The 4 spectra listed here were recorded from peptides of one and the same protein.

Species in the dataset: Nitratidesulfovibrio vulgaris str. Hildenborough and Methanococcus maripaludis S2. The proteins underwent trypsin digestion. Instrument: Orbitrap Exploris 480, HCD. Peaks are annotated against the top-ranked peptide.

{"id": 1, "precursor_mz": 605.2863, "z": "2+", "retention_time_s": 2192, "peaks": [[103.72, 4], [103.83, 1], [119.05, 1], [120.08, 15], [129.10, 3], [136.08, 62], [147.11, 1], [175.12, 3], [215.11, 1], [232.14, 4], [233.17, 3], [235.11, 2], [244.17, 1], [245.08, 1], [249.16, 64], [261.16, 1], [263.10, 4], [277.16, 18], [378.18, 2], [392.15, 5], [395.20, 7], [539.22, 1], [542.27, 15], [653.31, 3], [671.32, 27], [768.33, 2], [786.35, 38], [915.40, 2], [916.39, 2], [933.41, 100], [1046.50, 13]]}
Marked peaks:
y1	175.12
y2	232.14
y3	395.20
y4	542.27
y5	671.32
y6	786.35
y7	933.41
y8	1046.50
b2	277.16
y2-NH3	215.11
y3-NH3	378.18
y5-H2O	653.31
y6-H2O	768.33
y7-H2O	915.40
y7-NH3	916.39
a2	249.16
int(LF-CO)	233.17
int(FD-CO)	235.11
int(DE)	245.08
int(LF)	261.16
int(FD)	263.10
int(FDE)	392.15
int(FDEF)	539.22
imm(F)	120.08
imm(Y)	136.08
Best candidate: YLFDEFYGR
Probability correct: 0.99
Close rivals: nothing close

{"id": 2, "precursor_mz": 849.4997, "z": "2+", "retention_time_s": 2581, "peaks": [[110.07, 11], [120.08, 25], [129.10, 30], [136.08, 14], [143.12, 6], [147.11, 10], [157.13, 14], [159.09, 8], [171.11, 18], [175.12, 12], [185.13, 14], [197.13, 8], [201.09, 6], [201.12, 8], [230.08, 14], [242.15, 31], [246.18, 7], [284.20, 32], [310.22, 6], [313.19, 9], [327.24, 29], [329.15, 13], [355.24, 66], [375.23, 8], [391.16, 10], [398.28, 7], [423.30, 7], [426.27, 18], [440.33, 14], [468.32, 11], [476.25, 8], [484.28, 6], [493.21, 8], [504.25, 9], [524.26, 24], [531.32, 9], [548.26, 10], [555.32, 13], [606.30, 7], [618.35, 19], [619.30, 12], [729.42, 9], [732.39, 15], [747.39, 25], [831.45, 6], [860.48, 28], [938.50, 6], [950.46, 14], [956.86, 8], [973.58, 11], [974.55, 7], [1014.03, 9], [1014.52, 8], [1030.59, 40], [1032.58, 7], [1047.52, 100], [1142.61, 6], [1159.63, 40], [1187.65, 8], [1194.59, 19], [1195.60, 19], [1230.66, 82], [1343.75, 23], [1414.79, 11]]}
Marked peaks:
y1	147.11
y2	246.18
y3	375.23
y5	531.32
y6	618.35
y7	747.39
y8	860.48
y10	1030.59
y11	1159.63
y12	1230.66
y13	1343.75
y14	1414.79
b2	171.11
b3	284.20
b4	355.24
b5	468.32
y1-H2O	129.10
y11-NH3	1142.61
a2	143.12
a4	327.24
a5	440.33
int(LA-CO)	157.13
int(LA)	185.13
int(AE)	201.09
int(GLA)	242.15
Best candidate: IGLAIAEGLIESGVEVK
Probability correct: 0.90
Close rivals: nothing close
Probable second peptide in the scan: NDVTPPPHEPGLLPVWLSEKGANLVIAGGMGAR (4+, m/z 848.95): y1 175.12, b2 230.08, b3 329.15, y6 548.26, y7 619.30, y8 732.39, y9 831.45

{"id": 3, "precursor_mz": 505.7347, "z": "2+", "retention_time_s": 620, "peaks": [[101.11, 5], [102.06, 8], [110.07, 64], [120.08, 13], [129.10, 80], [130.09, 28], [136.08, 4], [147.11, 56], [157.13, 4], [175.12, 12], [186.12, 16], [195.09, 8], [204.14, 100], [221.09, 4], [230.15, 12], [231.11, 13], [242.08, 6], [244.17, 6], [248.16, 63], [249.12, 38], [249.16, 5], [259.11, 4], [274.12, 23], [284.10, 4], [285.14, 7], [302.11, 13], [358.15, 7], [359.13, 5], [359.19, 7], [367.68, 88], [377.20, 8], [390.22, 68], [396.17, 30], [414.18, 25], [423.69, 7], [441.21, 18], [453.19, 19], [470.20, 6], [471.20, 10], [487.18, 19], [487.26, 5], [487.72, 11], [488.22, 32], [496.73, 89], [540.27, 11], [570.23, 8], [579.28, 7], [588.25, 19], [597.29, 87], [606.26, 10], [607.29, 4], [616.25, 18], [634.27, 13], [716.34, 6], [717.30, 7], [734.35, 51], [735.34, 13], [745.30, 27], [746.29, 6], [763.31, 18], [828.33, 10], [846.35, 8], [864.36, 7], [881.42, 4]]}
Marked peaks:
y1	147.11
y2	248.16
y3	377.20
y4	540.27
y5	597.29
y6	734.35
y6^2	367.68
y7	881.42
y7^2	441.21
b3	414.18
b4	471.20
b5	634.27
b6	763.31
b7	864.36
y1-H2O	129.10
y1-NH3	130.09
y2-H2O	230.15
y5-H2O	579.28
y6-H2O	716.34
b2-H2O	259.11
b3-H2O	396.17
b4-H2O	453.19
b5-H2O	616.25
b6-H2O	745.30
b7-H2O	846.35
a1	102.06
a2	249.12
p-H2O^2	496.73
int(HG)	195.09
int(GY)	221.09
int(FH)	285.14
int(HGY)	358.15
imm(K)	101.11
imm(H)	110.07
imm(F)	120.08
imm(Y)	136.08
Best candidate: EFHGYETK
Probability correct: 0.99
Close rivals: nothing close

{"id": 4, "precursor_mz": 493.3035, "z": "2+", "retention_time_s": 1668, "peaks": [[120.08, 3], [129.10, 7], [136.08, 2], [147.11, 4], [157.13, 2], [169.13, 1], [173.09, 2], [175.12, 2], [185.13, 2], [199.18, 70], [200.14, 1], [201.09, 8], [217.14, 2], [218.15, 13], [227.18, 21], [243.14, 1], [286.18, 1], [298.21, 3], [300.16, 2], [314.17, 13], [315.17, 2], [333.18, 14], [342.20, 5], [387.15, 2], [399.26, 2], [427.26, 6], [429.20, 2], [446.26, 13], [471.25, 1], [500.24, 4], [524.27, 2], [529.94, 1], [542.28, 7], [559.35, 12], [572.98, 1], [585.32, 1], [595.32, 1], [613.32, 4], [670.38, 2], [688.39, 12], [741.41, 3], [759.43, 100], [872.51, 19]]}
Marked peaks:
y1	147.11
y2	218.15
y3	333.18
y4	446.26
y5	559.35
y6	688.39
y7	759.43
y8	872.51
b2	227.18
b3	298.21
b4	427.26
y1-H2O	129.10
y2-H2O	200.14
y6-H2O	670.38
a2	199.18
a4	399.26
int(IA-CO)	157.13
int(AE-CO)	173.09
int(IA)	185.13
int(AE)	201.09
int(EI)	243.14
int(LDA)	300.16
int(IAE)	314.17
int(ILD)	342.20
int(EILD)	471.25
Best candidate: IIAEILDAK
Probability correct: 0.99
Close rivals: nothing close

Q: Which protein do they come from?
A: Flavodoxin:Beta-lactamase-like (MMP1162, Q6LY31, Methanococcus maripaludis).

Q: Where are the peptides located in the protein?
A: EFHGYETK (21-28), YLFDEFYGR (52-60), IGLAIAEGLIESGVEVK (260-276), IIAEILDAK (288-296).

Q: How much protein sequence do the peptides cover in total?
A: 43 of 387 residues covered (11%).